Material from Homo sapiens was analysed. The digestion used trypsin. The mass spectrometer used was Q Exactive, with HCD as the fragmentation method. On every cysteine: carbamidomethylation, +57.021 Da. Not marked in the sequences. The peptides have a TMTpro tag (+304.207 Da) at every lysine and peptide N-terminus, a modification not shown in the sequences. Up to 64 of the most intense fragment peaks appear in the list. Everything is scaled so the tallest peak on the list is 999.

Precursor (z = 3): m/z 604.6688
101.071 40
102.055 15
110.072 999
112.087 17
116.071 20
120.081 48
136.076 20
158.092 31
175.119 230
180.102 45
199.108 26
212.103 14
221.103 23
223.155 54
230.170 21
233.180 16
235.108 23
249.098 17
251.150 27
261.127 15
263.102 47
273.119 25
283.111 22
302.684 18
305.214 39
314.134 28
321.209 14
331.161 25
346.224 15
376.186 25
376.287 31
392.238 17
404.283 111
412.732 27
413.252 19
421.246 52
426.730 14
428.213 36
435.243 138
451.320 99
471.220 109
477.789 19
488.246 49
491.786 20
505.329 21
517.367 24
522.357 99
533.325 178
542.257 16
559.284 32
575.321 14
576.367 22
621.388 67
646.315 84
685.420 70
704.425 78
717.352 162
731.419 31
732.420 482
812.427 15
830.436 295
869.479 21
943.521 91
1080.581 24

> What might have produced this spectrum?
{"VEAQHILASAPTDR": "almost certain, 99%"}

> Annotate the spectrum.
Q immonium = 101.071; E immonium = 102.055; H immonium = 110.072; R-NH3 immonium = 112.087; y1-NH3 = 158.092; y1 = 175.119; int PT = 199.108; int HI-CO = 223.155; int HI = 251.150; y2-NH3 = 273.119; tag ion = 305.214; int PTD = 314.134; a1 = 376.287; b1 = 404.283; b5-NH3++ = 426.730; b5++ = 435.243; y4-NH3 = 471.220; y4 = 488.246; b6++ = 491.786; a2 = 505.329; b2 = 533.325; y5-NH3 = 542.257; y5 = 559.284; a3 = 576.367; y6 = 646.315; a4 = 704.425; y7 = 717.352; b4 = 732.420; y8-H2O = 812.427; y8 = 830.436; b5 = 869.479; y9 = 943.521; y10 = 1080.581

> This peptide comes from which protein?
Pyrroline-5-carboxylate reductase 3 (PYCR3, Q53H96), residues 33 to 46.

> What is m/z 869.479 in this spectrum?
Ion: b5. m/z: 869.479. Corresponds to the first 5 residues (VEAQH), charge 1+.